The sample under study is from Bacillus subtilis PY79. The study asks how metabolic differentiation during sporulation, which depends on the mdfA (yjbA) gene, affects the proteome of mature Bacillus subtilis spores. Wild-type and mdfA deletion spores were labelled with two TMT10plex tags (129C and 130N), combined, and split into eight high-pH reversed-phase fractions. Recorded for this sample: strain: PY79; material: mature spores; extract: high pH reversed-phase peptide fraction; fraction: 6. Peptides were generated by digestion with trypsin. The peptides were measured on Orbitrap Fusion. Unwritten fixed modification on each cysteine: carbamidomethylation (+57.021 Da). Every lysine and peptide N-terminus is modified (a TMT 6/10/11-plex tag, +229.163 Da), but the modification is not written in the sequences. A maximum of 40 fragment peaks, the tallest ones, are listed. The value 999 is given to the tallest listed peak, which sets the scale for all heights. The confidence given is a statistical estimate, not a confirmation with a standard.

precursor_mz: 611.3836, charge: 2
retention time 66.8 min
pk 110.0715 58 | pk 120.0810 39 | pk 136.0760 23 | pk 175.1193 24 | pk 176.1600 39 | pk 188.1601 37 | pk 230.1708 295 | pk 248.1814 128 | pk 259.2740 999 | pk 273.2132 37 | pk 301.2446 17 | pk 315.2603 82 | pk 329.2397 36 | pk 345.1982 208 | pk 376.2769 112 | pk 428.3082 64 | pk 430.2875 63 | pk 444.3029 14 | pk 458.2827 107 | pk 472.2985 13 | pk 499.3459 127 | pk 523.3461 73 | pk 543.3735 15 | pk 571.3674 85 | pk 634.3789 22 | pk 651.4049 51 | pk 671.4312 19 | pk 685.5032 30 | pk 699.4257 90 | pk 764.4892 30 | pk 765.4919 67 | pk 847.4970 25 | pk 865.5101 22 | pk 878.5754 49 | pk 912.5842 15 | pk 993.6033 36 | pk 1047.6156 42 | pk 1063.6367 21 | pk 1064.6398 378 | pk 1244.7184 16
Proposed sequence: VQ[+0.9840]IGAFK 99%
Elemental formula: C52[13C]8H98N10[15N]2O14
Error: -0.7 ppm
Explained intensity: 29%
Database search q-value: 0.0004
From protein: Sporulation-specific N-acetylmuramoyl-L-alanine amidase (cwlC, Q06320)
Taxon: Bacillus subtilis
Residues whose order the peaks leave open: G4-A5
Peak annotations: 230.1708 intact tag; 376.2769 y1; 458.2827 b2; 699.4257 b5; 571.3674 b3; 523.3461 y2; 430.2875 a2; 651.4049 y4; 120.0810 F immonium; 329.2397 b1; 764.4892 y5; 634.3789 y4-17; 671.4312 a5; 301.2446 a1; 543.3735 a3